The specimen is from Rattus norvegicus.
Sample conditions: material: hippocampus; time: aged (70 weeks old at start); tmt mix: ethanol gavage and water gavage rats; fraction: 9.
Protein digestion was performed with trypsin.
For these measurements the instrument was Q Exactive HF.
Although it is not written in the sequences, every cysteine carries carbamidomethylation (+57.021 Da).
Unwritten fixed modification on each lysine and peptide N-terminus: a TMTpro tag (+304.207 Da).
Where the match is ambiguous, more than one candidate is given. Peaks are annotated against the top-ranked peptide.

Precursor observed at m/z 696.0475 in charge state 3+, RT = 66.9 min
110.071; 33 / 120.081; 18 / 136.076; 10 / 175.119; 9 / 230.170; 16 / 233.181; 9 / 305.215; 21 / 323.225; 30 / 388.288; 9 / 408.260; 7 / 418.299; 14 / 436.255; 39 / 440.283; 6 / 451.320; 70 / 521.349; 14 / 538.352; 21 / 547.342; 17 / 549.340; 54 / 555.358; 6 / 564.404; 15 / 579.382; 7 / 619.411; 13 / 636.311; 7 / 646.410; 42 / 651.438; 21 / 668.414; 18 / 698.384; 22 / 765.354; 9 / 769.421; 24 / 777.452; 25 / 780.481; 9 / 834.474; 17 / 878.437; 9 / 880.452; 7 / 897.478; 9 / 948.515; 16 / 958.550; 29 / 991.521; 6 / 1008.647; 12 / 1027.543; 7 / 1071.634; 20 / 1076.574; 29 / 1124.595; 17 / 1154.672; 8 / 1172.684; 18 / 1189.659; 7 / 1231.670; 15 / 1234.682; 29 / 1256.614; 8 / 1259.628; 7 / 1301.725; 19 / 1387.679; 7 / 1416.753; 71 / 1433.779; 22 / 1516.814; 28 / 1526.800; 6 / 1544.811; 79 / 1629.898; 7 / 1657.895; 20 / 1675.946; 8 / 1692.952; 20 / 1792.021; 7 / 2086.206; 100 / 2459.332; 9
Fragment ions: 451.320 is y1 | 538.352 is y2 | 698.384 is y3 | 769.421 is y4 | 897.478 is y5 | 418.299 is b1 | 547.342 is b2 | 646.410 is b3 | 777.452 is b4 | 834.474 is b5 | 948.515 is b6 | 1076.574 is b7 | 1189.659 is b8 | 880.452 is y5-NH3 | 305.215 is intact tag
Best candidate: LEVMGNQLQACSK (99%)
Chemical formula: C76[13C]14H154N20[15N]4O27S2
Error: -0.1 ppm
Bonds covered: 12 of 12
Protein: Sarcolemmal membrane-associated protein (Slmap, P0C219)
Order not shown by the fragments: none